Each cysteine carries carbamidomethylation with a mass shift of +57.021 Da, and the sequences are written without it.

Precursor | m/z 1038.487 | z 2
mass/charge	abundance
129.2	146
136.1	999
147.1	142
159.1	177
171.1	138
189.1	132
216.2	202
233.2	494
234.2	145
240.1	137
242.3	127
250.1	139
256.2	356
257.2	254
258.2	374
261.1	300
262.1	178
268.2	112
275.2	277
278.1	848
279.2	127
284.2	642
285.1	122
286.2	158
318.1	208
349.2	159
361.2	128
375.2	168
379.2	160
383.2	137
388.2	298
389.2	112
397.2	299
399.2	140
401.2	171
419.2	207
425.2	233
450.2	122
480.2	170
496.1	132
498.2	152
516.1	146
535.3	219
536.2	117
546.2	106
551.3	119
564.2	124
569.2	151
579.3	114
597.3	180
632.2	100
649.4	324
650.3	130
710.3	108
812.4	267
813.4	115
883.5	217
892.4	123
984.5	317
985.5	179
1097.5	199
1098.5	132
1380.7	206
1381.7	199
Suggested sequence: YNTSDDPWLTAYNFLQK - near certain, 99%
Modifications: none
Elemental formula: C96H134N22O30
Matched intensity: 41%
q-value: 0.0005
From protein: Phospholipase A-2-activating protein (PLAA, Q9Y263)
Position in protein: 420-436
Residues whose order the peaks leave open: Y1-N2, S4-D6, P7-W8
Peak identities: 147.1 y1+, 275.2 y2+, 388.2 y3+, 535.3 y4+, 649.4 y5+, 812.4 y6+, 883.5 y7+, 984.5 y8+, 1097.5 y9+, 1380.7 y11+, 278.1 b2+, 379.2 b3+, 258.2 y2-NH3+, 261.1 b2-NH3+, 361.2 b3-H2O+, 564.2 b5-NH3+, 250.1 a2+, 159.1 imm. W, 389.2 y3+ iso1, 650.3 y5+ iso1, 813.4 y6+ iso1, 985.5 y8+ iso1, 1098.5 y9+ iso1, 1381.7 y11+ iso1

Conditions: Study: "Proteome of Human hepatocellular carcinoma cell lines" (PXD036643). The sample was obtained from Homo sapiens. Proteomic profiling of nine commonly used hepatocellular carcinoma cell lines, with each cell line's digest fractionated by high-pH reversed-phase chromatography into six fractions and analysed by data-dependent LC-MS/MS. The aim is a proteome overview of the cell lines and a spectral library for DIA quantification. The runs here are the six fractions of one replicate of the HCCLM3 cell line. The sample: run type: fraction series; strain: HCCLM3; material: cultured cells; health: hepatocellular carcinoma; medium: DMEM with 10% fetal bovine serum; extract: whole-cell lysate tryptic peptides, high-pH reversed-phase fractionated; fraction: 6. Proteolysis was carried out with trypsin. Tandem mass spectra were obtained on Q Exactive HF by means of HCD fragmentation. Fragment masses are of low resolution, good to about 0.5 m/z.